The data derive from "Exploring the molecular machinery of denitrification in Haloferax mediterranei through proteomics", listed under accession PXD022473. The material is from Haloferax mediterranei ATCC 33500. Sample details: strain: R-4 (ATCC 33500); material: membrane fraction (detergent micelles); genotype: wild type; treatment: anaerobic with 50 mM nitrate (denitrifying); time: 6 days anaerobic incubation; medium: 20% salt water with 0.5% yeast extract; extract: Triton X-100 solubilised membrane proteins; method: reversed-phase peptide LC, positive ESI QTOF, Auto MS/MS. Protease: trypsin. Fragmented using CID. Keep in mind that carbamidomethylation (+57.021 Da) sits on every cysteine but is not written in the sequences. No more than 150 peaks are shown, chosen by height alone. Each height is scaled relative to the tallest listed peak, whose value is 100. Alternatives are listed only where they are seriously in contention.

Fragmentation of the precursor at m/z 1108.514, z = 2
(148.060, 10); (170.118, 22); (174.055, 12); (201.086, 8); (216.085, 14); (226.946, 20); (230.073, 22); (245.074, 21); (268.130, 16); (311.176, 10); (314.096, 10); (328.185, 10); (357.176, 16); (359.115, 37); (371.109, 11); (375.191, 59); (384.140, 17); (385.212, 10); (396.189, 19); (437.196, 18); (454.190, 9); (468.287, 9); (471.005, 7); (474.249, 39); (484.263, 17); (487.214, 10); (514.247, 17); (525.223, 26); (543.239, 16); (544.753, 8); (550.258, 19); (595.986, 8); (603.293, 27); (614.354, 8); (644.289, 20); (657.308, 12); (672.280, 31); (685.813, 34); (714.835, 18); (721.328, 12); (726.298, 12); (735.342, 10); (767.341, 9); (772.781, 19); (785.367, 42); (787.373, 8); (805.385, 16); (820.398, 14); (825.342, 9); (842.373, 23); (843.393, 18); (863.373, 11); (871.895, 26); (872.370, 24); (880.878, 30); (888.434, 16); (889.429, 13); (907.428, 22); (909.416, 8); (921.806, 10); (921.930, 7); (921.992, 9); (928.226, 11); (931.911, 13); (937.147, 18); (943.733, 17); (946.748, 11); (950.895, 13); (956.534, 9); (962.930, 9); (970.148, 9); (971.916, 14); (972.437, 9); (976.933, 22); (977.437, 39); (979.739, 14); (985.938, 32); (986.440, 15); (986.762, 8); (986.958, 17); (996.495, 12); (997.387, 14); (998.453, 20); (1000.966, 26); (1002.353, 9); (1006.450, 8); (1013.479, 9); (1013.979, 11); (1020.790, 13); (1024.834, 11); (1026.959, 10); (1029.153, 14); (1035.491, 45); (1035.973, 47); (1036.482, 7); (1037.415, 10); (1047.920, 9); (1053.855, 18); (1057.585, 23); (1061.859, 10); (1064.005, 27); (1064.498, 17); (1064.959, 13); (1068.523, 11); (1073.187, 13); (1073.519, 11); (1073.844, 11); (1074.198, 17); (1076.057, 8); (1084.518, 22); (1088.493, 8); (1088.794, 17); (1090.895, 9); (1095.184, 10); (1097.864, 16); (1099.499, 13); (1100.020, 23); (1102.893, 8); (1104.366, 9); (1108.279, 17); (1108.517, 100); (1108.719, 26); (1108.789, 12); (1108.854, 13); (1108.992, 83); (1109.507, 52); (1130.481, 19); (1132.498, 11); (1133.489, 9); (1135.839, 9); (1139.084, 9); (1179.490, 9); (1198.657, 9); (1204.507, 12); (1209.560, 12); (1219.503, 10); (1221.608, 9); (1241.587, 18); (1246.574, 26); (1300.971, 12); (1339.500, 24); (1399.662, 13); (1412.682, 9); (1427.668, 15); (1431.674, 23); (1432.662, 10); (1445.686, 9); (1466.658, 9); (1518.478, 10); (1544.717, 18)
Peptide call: GGDELAELGELDEREEVEVGA (confidence 99%)
Theoretical neutral mass: 2215.0128 Da
Explained intensity: 30%
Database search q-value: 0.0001
From protein: Uncharacterized protein (HFX_2772, I3R888)
Residues: 82-102
Organism: Haloferax mediterranei
Peaks accounted for: b3 at 230.07; VEV internal at 328.19; y4-H2O at 357.18; b4 at 359.12; y4 at 375.19; b5-H2O at 454.19; y5 at 474.25; b6-H2O at 525.22; b6 at 543.24; y6 at 603.29; a7 at 644.29; b7 at 672.28; b8-H2O at 767.34; b8 at 785.37; b9 at 842.37; b16-NH3^2 at 863.37; b16^2 at 871.90; y8 at 888.43; y8 isotope at 889.43; b18-H2O^2 at 976.93; b18-NH3^2 at 977.44; b18^2 at 985.94; b18^2 isotope at 986.44; b19-NH3^2 at 1026.96; b19^2 at 1035.49; b20^2 at 1064.01; b20^2 isotope at 1064.50; b11 at 1084.52; prec-H2O^2 at 1099.50; prec-NH3^2 at 1100.02; y10 at 1132.50; y13 at 1431.67; b14-H2O at 1466.66; y14 at 1544.72